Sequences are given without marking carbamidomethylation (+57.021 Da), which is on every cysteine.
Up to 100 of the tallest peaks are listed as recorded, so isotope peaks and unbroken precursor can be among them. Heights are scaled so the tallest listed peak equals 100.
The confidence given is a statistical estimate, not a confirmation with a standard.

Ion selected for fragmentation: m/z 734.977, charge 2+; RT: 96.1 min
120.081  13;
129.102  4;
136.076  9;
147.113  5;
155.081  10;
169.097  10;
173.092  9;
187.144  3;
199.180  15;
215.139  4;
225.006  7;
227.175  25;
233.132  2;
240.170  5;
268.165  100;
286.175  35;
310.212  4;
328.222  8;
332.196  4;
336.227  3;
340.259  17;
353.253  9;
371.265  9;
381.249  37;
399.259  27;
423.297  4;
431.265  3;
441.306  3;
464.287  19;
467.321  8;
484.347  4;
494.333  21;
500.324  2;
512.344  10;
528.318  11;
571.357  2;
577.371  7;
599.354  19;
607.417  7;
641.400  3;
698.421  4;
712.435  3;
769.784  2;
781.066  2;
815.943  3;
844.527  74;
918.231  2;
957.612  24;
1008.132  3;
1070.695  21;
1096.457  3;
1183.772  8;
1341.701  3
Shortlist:
1. ATILLLPAVIFAVK (very high, 99%)
Modifications: none
Formula: C73H125N15O16
Calculated monoisotopic mass: 1467.9429 Da
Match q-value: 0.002
Precursor neutral mass: 1467.939 Da
Order not fixed by the main ion series: A1-T2, P7-V9, F11-V13
What each peak is:
immonium F 120.08
y1-H2O 129.10
y1 147.11
b2-H2O 155.08
int. PA 169.10
b2 173.09
int. TI-CO 187.14
int. IL-CO 199.18
int. TI 215.14
int. IL 227.18
b3-H2O 268.17
b3 286.18
int. TIL-H2O 310.21
int. TIL 328.22
int. IFA 332.20
int. ILL 340.26
a4 371.27
b4-H2O 381.25
b4 399.26
int. AVIF 431.27
int. TILL 441.31
y4 464.29
a5 484.35
b5-H2O 494.33
b5 512.34
int. PAVIF 528.32
y5 577.37
int. PAVIFA 599.35
b6-H2O 607.42
y8 844.53
y9 957.61
y10 1070.70
y11 1183.77

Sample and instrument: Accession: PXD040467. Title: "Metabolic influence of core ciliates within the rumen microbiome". The sample was prepared from Bos taurus. Experimental condition: material: rumen fluid; extract: SDS lysate, in-gel tryptic digest. Proteolysis was carried out with trypsin. The mass spectrometer used for acquisition was Q Exactive HF.